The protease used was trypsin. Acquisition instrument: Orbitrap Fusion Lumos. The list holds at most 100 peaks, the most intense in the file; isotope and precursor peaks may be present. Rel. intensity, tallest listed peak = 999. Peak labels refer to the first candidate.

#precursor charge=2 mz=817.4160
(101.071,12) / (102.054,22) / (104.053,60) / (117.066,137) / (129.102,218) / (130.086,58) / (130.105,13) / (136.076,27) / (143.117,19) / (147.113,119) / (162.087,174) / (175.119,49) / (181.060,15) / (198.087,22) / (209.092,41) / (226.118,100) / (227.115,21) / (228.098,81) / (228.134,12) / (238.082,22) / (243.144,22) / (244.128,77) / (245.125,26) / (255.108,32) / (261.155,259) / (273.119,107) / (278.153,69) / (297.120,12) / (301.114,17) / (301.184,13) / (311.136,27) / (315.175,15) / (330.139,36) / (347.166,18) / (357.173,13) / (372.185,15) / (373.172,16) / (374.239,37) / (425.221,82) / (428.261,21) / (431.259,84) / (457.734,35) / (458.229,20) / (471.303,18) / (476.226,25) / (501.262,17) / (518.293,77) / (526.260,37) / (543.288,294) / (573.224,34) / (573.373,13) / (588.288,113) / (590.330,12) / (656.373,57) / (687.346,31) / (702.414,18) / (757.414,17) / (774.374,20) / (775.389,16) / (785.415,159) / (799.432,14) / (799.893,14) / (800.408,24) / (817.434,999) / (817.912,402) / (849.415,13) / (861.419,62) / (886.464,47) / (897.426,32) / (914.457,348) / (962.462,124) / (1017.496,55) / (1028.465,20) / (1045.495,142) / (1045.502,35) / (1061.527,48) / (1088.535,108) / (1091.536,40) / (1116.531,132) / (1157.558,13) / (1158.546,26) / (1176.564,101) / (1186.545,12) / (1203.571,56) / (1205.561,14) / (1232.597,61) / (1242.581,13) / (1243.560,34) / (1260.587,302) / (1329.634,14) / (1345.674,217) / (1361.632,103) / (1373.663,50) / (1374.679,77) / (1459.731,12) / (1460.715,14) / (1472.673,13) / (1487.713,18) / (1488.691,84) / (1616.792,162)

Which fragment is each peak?
y1 +K	147.113
y2 +N	261.155
y3 +L	374.239
y4 +G	431.259
y5 +S	518.293
y8 +EMA	849.415
y10 +LE	1091.536
b3 +RSA	315.175
b4 +I	428.261
b5 +D	543.288
b6 +L	656.373
b7 +E	785.415
b8 +E	914.457
b8++	457.734
b9 +M	1045.495
b10 +A	1116.531
b11 +S	1203.571
b12 +G	1260.587
b13 +L	1373.663
b13++	687.346
b14 +N	1487.713
y1-H2O	129.102
y1-NH3	130.086
y2-H2O	243.144
y2-NH3	244.128
y5-NH3	501.262
b2-NH3	227.115
b5-NH3	526.260
b8-NH3	897.426
b9-NH3	1028.465
b11-NH3	1186.545
b12-H2O	1242.581
b12-NH3	1243.560
a7	757.414
a8	886.464
a9	1017.496
a10	1088.535
a12	1232.597
a13	1345.674
int LN	228.134
int SGLN	372.185
Imm-E	102.054
Imm-M	104.053
y1-H2O 13C	130.105

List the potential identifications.
1. RSAIDLEEMASGLNK, 0.99

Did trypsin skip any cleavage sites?
The sequence shows 1: after R1.

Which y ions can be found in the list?
y1, y2, y3, y4, y5, y8 and y10.